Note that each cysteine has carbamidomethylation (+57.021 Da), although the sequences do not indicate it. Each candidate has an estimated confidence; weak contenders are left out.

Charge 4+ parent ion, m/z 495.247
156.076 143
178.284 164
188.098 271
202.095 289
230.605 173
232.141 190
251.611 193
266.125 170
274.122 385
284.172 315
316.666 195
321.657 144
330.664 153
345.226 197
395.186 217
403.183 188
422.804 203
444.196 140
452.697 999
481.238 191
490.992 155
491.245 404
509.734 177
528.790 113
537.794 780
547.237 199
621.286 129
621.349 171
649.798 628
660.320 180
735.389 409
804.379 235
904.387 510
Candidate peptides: {"HGAHGSLEDPK(+114.04)NVTHHK": 0.99}
PTMs: a diglycine remnant of ubiquitin on K11
Calculated mass: 1976.9565 Da
Intensity explained: 62%
Backbone bonds with an ion: 10 of 16
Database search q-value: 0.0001
From protein: Ubiquitin-associated domain-containing protein 1 (Ubac1, Q8VDI7)
Protein positions: 46-62
Neutral mass: 1976.959 Da
Order not shown by the fragments: H1-A3, P10-K11, V13-H15, H16-K17
Fragment ions: 202.10: b4++; 230.61: b5++; 266.13: b3; 274.12: b6++; 284.17: y2; 321.66: b7-H2O++; 330.66: b7++; 395.19: b8++; 403.18: b4; 452.70: b9++; 490.99: parent-NH3++++; 528.79: y8-H2O++; 537.79: y8++; 547.24: b6; 621.35: y5; 660.32: b7; 735.39: y6; 904.39: b9

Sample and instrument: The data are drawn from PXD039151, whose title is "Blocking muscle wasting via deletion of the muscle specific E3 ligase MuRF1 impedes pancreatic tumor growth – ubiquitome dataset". The sample is from Mus musculus. Experimental condition: material: tibialis anterior muscle (pooled); extract: diGly (K-ε-GG) ubiquitin remnant peptide enrichment. The proteins had been digested by trypsin. Fragmentation: HCD; instrument: Orbitrap Fusion Lumos.